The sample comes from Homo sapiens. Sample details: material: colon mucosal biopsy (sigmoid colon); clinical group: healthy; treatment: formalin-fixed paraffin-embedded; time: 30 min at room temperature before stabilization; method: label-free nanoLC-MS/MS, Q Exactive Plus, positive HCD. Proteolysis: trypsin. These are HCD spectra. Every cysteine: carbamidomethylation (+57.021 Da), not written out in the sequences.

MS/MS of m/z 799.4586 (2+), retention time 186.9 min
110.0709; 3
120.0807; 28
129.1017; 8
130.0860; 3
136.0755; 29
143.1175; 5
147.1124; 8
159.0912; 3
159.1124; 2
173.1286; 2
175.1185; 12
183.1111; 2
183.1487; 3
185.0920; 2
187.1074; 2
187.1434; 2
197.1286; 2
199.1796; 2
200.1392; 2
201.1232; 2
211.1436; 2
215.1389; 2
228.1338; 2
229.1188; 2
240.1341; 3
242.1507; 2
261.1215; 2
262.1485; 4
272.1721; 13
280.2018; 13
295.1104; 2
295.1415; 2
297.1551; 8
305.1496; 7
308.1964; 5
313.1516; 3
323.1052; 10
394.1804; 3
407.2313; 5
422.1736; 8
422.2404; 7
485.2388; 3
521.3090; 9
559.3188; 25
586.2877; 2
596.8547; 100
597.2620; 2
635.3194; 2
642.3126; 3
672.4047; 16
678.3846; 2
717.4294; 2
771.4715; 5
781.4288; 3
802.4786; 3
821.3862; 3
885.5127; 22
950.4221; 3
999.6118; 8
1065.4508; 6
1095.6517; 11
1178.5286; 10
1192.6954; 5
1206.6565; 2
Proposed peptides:
* QIYPPINVLPSLSR as its M+1 isotope (prob. 90%)
Modified residues: none
Calculated mass: 1595.9035 Da
Intensity explained: 58%
Bonds covered: 9 of 13
Residues the ladder does not order: Q1-I2, P5-I6, P10-L12
Explained peaks:
110.0709; 3 (?)
120.0807; 28 (?)
129.1017; 8 (?)
130.0860; 3 (?)
136.0755; 29 (Y immonium)
143.1175; 5 (?)
147.1124; 8 (?)
159.0912; 3 (?)
159.1124; 2 (?)
173.1286; 2 (internal-SL-28)
175.1185; 12 (y(1))
183.1111; 2 (internal-SL-18)
183.1487; 3 (internal-PI-28)
185.0920; 2 (internal-PS)
187.1074; 2 (?)
187.1434; 2 (?)
197.1286; 2 (?)
199.1796; 2 (?)
200.1392; 2 (internal-IN-28)
201.1232; 2 (internal-SL)
211.1436; 2 (internal-PI)
215.1389; 2 (?)
228.1338; 2 (internal-IN)
229.1188; 2 (?)
240.1341; 3 (?)
242.1507; 2 (b(2))
261.1215; 2 (internal-YP)
262.1485; 4 (y(2))
272.1721; 13 (?)
280.2018; 13 (?)
295.1104; 2 (?)
295.1415; 2 (?)
297.1551; 8 (?)
305.1496; 7 (?)
308.1964; 5 (internal-PPI)
313.1516; 3 (?)
323.1052; 10 (?)
394.1804; 3 (?)
407.2313; 5 (?)
422.1736; 8 (?)
422.2404; 7 (internal-PPIN)
485.2388; 3 (b(4)-17)
521.3090; 9 (internal-PPINV)
559.3188; 25 (y(5))
586.2877; 2 (?)
596.8547; 100 (y(11)^2+)
597.2620; 2 (?)
635.3194; 2 (?)
642.3126; 3 (?)
672.4047; 16 (y(6))
678.3846; 2 (y(12)^2+)
717.4294; 2 (?)
771.4715; 5 (y(7))
781.4288; 3 (?)
802.4786; 3 (?)
821.3862; 3 (?)
885.5127; 22 (y(8))
950.4221; 3 (?)
999.6118; 8 (?)
1065.4508; 6 (?)
1095.6517; 11 (y(10))
1178.5286; 10 (?)
1192.6954; 5 (y(11))
1206.6565; 2 (?)